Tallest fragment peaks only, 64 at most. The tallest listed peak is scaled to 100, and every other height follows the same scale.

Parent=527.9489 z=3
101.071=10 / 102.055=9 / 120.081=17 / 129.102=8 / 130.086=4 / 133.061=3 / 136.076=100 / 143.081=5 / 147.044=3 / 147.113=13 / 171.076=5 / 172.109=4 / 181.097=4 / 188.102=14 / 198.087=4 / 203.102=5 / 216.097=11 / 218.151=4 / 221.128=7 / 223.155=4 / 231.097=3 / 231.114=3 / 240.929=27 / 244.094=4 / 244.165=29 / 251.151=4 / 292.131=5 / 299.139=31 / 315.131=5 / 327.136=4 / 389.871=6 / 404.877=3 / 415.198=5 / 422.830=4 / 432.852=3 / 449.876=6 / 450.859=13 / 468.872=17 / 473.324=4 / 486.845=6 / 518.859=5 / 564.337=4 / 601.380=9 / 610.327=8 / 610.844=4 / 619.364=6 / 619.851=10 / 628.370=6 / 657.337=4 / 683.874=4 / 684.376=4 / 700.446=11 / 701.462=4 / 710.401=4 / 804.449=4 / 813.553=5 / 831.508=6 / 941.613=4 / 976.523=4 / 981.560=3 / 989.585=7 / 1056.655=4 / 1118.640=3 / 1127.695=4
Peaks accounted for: 147.113 = y1+ +K, 218.151 = y2+ +A, 473.324 = y4+ +RV, 601.380 = y5+ +Q, 700.446 = y6+ +V, 941.613 = y8+ +QL, 564.337 = y10++ +AD, 628.370 = y11++ +Q, 327.136 = b2+ +YY, 129.102 = y1-H2O+, 130.086 = y1-NH3+, 619.364 = y11-H2O++, 619.851 = y11-NH3++, 299.139 = a2+, 315.131 = int QAD, 101.071 = imm(Q), 136.076 = imm(Y)
Best match: YYQADQLVQRVAK (99%)
Modifications: none; Calculated monoisotopic mass: 1580.8311 Da; Matched intensity: 43%

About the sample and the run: The sample is from Homo sapiens. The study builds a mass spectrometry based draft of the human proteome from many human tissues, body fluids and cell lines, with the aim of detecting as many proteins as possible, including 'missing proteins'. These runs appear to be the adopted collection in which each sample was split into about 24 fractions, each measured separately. Protein digestion was performed with trypsin. The peptide ions were fragmented by HCD.